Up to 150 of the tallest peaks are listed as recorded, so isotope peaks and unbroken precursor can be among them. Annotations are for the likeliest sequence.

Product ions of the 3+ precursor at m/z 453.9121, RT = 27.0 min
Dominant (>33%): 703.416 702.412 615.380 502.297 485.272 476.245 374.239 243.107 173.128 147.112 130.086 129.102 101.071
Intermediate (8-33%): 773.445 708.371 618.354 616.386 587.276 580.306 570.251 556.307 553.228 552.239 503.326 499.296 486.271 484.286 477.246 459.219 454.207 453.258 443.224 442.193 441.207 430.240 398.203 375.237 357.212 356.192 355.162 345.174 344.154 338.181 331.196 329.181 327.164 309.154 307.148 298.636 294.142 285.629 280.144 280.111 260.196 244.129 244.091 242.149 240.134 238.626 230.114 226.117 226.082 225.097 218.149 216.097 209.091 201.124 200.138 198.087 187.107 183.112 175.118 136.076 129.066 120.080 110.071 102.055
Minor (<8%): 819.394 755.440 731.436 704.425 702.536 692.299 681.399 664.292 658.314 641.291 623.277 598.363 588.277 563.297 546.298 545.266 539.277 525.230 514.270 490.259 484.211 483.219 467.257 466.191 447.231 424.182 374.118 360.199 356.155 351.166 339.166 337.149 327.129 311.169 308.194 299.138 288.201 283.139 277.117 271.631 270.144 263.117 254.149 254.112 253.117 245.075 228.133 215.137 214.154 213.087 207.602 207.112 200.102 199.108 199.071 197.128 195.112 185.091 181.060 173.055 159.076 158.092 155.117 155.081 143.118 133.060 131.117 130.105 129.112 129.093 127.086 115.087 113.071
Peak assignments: 147.112 = y1 +K, 260.196 = y2 +I, 374.239 = y3 +N, 502.297 = y4 +Q, 615.380 = y5 +I, 308.194 = y5^2, 702.412 = y6 +S, 773.445 = y7 +A, 244.129 = b2 +DK, 345.174 = b3 +T, 459.219 = b4 +N, 230.114 = b4^2, 587.276 = b5 +Q, 294.142 = b5^2, 658.314 = b6 +A, 129.102 = y1-H2O, 130.086 = y1-NH3, 357.212 = y3-NH3, 484.286 = y4-H2O, 485.272 = y4-NH3, 755.440 = y7-H2O, 226.117 = b2-H2O, 327.164 = b3-H2O, 441.207 = b4-H2O, 442.193 = b4-NH3, 570.251 = b5-NH3, 285.629 = b5-NH3^2, 641.291 = b6-NH3, 311.169 = int. SIQ-H2O, 329.181 = int. SIQ, 344.154 = int. TNQ, 356.192 = int. IQN, 443.224 = int. SIQN, 101.071 = imm Q, 130.105 = y1-H2O 13C, 486.271 = y4-NH3 13C, 588.277 = b5 13C, 616.386 = y5 13C, 703.416 = y6 13C, 704.425 = y6 13C2
Sequence: DKTNQASIQNIK
ID confidence: confident
Calculated mass: 1358.7154 Da
Mass error: -0.7 ppm
Explained intensity: 49%
Cleavages seen: 10 of 11
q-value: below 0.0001
Protein's organism: Mytilus edulis
Measured neutral mass: 1358.714 Da

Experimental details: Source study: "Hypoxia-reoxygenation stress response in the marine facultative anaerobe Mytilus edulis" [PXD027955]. This sample is of Mytilus edulis origin. Digestive gland mitochondria; Pro-Q Diamond phosphoprotein enrichment; short SDS-PAGE, in-gel reduction, alkylation, trypsin digestion, StageTip cleanup; nano-LC reversed phase ESI-MS/MS on Q Exactive Plus, label-free. Recorded for this sample: material: digestive gland mitochondria; extract: phosphoprotein enrichment; treatment: normoxic control. The protease used was trypsin.